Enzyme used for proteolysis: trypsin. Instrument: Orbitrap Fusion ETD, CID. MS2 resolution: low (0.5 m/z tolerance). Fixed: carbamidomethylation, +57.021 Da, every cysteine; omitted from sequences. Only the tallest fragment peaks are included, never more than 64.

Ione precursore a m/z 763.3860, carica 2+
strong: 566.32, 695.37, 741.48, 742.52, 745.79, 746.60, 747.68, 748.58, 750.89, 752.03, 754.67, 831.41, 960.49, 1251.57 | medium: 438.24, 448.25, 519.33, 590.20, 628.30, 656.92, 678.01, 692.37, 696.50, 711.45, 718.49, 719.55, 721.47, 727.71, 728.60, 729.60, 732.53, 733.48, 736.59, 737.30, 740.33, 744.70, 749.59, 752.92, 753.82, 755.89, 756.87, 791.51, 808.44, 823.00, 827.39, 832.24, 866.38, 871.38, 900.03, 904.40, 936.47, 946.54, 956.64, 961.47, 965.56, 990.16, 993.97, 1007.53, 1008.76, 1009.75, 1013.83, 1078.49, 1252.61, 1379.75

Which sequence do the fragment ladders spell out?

Converting the precursor at m/z 763.3860 (2+) to neutral mass gives 1524.757 Da.

y ions: C-terminus first, starting mass water plus a proton (19.018):
y? 438.24: +419.22 = residues not identified by this step
y? 566.32: +128.08 = K/Q
y? 695.37: +129.05 = E
y? 808.44: +113.07 = L/I
y? 936.47: +128.03 = K/Q
y? 1007.53: +71.06 = A
y? 1078.49: +70.96 = A
Last y -> MH+ (whole peptide): 447.27 = residues not identified by this step

Reading from the N-terminal end, the b series starts at a proton (1.007):
b? 448.25: +447.24 = residues not identified by this step
b? 519.33: +71.08 = A
b? 590.20: +70.87 = A
b? 718.49: +128.29 = K/Q
b? 831.41: +112.92 = L/I
b? 960.49: +129.08 = E
b? 1251.57: +291.08 = a gap, perhaps C(+57.02) + M, or K/Q + Y
b? 1379.75: +128.18 = K/Q
From the final b ion to the whole peptide (MH+ minus water): 128.00 = K/Q

From b 1251.57, y 438.24 and the neutral mass: 163.04 = Y

Partial sequence: <gap 447.24>AA(K/Q)LE(K/Q)Y(K/Q)(K/Q). Any L could be I.

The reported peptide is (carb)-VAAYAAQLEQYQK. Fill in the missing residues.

The gap of 447.24 is (carb)-VAAY, calculated 447.212.
Calculated mass 1524.757 Da; observed 1524.757 Da.

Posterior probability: 0.90
Fragment ions:
438.24  y3+
448.25  b4+
519.33  b5+
566.32  y4+
590.20  b6+
656.92  y11++
692.37  y12++
695.37  y5+
696.50  y5+ M+1
718.49  b7+
719.55  b7+ M+1
754.67  parent-H2O++
808.44  y6+
831.41  b8+
832.24  b8+ M+1
936.47  y7+
960.49  b9+
961.47  b9+ M+1
1007.53  y8+
1078.49  y9+
1251.57  b11+
1252.61  b11+ M+1
1379.75  b12+